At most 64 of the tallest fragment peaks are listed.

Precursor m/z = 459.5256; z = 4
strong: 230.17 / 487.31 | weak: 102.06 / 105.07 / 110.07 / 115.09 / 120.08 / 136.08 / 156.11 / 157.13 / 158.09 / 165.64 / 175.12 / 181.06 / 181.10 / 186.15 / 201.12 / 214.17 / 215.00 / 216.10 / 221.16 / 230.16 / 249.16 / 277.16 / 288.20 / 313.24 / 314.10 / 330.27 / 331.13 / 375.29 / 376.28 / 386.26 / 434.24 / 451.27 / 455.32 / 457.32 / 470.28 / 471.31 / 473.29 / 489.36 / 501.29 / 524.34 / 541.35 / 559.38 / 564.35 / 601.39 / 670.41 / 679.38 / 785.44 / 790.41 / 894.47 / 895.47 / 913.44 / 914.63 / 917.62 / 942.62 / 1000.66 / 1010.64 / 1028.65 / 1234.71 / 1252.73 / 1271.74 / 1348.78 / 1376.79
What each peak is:
ion	m/z
y1 +R	175.12
y2 +L	288.20
y3 +Y	451.27
y4 +I	564.35
y5 +D	679.38
y7 +SQ	894.47
y9 +PK(+229.16)	1348.78
b2 +K(+229.16)E	487.31
b4^2 +PK(+229.16)	471.31
b5 +S	1028.65
b7 +QD	1271.74
y1-17	158.09
y3-17	434.24
y6-17	790.41
y8-17	1234.71
b2-17	470.28
b5-18	1010.64
a1	330.27
a5	1000.66
int. SQD	331.13
int. PK(+229.16)SQ	670.41
int. PK(+229.16)SQD	785.44
immonium E	102.06
immonium Y	136.08
whole tag	230.17
Matches:
1) K(+229.16)EPK(+229.16)SQDIYLR (prob. 0.75)
2) (+229.16)-KEPK(+229.16)SQDIYLR (prob. 0.25)
Taxon: Homo sapiens

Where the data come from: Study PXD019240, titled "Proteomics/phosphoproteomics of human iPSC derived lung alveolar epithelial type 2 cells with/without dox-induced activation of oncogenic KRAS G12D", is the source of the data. The sample is from Homo sapiens. Sample conditions: strain: iPSC line with NKX2-1 GFP and SFTPC tdTomato reporters; material: iPSC-derived alveolar epithelial type 2 cells; genotype: doxycycline-inducible KRAS G12D in AAVS1; extract: whole proteome; tmt mix: doxycycline vs vehicle. The proteins underwent trypsin digestion. Instrument: Q Exactive HF-X. Multiply charged fragments may be listed at their singly charged m/z, since the data were charge-deconvoluted.